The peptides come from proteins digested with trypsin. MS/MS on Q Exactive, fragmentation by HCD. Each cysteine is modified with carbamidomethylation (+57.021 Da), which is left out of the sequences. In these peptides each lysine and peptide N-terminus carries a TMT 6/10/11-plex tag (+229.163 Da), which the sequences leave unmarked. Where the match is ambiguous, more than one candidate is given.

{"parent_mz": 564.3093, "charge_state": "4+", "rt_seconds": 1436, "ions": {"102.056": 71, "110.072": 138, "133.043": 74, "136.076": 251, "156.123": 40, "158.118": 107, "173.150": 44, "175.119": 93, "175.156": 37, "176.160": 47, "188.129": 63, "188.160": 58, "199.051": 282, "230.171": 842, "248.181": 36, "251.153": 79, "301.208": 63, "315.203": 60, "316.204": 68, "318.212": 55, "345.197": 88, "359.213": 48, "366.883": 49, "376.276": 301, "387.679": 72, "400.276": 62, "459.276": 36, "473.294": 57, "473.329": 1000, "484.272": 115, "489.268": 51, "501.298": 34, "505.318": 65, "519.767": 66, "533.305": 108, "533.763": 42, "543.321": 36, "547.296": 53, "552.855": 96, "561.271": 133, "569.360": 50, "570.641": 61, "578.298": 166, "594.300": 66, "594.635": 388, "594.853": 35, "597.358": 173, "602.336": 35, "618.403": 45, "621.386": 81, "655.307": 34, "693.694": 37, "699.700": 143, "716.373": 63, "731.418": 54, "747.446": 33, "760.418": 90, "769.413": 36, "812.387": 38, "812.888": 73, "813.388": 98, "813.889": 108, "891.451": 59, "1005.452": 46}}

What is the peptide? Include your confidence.
DRLYCENEKDPK
Match probability: 0.99

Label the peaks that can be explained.
376.28 [y1 +K] | 473.33 [y2 +P] | 594.85 [y6^2] | 345.20 [b1 +D] | 501.30 [b2 +R] | 251.15 [b2^2] | 533.76 [b6^2] | 655.31 [b8^2 +NE] | 891.45 [b10^2 +KD] | 594.64 [b10^3] | 484.27 [b2-NH3] | 597.36 [b3-NH3] | 760.42 [b4-NH3] | 602.34 [internal EKD] | 716.37 [internal NEKD] | 102.06 [immonium E] | 133.04 [immonium C(cam)] | 136.08 [immonium Y] | 230.17 [whole tag]

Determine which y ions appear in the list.
y1, y2 and y6.

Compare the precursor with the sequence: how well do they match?
The error is +2.2 ppm relative to the theoretical m/z of 564.3081.

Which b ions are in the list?
b1, b2, b6, b8 and b10.

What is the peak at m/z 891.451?
Identity of m/z 891.451: b10^2 - the first 10 residues (DRLYCENEKD), charge 2+.